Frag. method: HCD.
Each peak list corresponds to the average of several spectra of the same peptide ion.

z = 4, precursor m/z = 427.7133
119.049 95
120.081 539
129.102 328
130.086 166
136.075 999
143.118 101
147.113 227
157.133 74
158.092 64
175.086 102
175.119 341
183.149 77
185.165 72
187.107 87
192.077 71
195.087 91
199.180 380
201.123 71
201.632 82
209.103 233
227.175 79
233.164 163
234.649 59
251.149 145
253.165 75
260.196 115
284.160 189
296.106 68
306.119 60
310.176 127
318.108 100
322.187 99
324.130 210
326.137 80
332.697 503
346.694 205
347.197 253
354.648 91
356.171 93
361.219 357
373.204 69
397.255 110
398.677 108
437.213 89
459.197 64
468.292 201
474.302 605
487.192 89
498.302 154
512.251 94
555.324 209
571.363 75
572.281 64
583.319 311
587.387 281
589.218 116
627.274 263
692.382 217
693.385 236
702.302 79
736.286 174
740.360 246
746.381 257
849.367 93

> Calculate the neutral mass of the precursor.
It comes to 1706.824 Da, via (m/z − 1.00728) × 4.

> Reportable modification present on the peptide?
Yes. Reportable: carbamidomethylation on C5.

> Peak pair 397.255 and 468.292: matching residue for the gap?
For a gap of 71.037, the match is alanine (A), with residue mass 71.037.

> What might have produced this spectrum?
IFAHC(+57.02)YGLYDAHLK
How sure: 0.99
Competing matches: none close

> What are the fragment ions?
Imm-F 120.081, y1-H2O 129.102, y1-NH3 130.086, Imm-Y 136.075, y1 147.113, a2 233.164, y4 2+ 234.649, y2 260.196, internal AHL 322.187, internal DAH 324.130, internal FAH 356.171, y3 397.255, internal DAHL 437.213, y4 468.292, internal YDAH 487.192, y5 583.319, y6 746.381, b7 849.367

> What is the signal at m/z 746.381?
The peak at m/z 746.381 is assigned to y6, which represents the last 6 residues (YDAHLK), charge 1+.

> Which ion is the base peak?
What appears at m/z 136.075 is Imm-Y, namely the immonium ion of tyrosine.

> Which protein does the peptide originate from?
ATP-dependent DNA helicase Rep (rep, P09980), residues 163 to 176.